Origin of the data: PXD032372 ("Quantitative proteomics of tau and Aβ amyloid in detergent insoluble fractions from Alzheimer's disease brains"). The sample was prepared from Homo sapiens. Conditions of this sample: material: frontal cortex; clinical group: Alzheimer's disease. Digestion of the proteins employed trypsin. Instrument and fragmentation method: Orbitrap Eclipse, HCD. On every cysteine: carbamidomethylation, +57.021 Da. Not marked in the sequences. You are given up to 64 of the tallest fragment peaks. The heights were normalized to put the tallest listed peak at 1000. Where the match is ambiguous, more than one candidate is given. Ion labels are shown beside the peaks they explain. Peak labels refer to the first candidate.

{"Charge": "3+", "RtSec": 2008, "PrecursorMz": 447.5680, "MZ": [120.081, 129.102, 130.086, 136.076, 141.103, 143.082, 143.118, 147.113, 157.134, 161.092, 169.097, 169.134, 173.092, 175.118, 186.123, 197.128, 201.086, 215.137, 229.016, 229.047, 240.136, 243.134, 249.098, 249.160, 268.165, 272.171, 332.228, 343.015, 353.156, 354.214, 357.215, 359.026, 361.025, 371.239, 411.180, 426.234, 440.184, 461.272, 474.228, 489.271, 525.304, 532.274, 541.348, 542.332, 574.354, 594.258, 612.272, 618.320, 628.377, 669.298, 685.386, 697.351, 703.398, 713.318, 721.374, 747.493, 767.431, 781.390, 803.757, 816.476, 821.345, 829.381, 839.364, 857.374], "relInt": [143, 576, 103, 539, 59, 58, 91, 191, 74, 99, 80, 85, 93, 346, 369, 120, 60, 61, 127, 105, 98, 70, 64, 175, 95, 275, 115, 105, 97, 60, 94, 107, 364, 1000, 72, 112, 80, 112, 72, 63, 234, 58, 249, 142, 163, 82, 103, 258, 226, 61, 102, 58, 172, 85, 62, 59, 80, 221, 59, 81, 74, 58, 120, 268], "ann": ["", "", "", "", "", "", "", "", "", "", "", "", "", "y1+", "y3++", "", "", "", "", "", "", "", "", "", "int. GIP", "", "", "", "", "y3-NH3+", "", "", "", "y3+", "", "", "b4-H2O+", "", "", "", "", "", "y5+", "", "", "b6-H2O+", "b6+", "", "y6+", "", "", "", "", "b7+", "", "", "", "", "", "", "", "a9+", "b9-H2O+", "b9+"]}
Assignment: EDRGPGTSGIPVR
Confidence: secure, 99%
Modifications: none
Elemental formula: C55H93N19O20
Error: -1.7 ppm
Share of listed intensity explained: 32%
Backbone bonds with an ion: 6 of 12
Taxon: Homo sapiens
Order not fixed by the main ion series: E1-G6, P11-V12
Probably mixed in: KEPAVLELEGKK (3+), giving y1+ 147.11, y3+ 332.23, b4+ 426.23, y4+ 461.27, b5+ 525.30, y5+ 574.35, y6+ 703.40, b7+ 767.43, y7+ 816.48